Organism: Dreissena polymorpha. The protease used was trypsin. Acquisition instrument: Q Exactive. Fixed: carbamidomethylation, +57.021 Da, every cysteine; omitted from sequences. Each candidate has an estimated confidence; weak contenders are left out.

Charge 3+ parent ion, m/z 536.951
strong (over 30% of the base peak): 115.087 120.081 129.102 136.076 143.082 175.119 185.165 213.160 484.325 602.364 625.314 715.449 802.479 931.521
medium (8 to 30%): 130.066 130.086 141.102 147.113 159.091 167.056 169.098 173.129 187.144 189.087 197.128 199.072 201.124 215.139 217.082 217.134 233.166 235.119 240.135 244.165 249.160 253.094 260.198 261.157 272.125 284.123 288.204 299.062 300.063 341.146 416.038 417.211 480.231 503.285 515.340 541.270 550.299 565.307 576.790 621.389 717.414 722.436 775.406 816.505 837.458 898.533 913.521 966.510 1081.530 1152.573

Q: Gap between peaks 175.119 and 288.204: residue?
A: The difference is 113.085, which corresponds to leucine or isoleucine (L/I), residue mass 113.084.

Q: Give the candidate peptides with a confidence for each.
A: VLFPADEDTHPVLR - confident, 99%

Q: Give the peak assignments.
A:
175.119 → y1
288.204 → y2
484.325 → y4
621.389 → y5
722.436 → y6
837.458 → y7
966.510 → y8
1081.530 → y9
541.270 → y9²⁺
1152.573 → y10
576.790 → y10²⁺
625.314 → y11²⁺
417.211 → y11³⁺
213.160 → b2
185.165 → a2
284.123 → PAD internal
120.081 → imm. F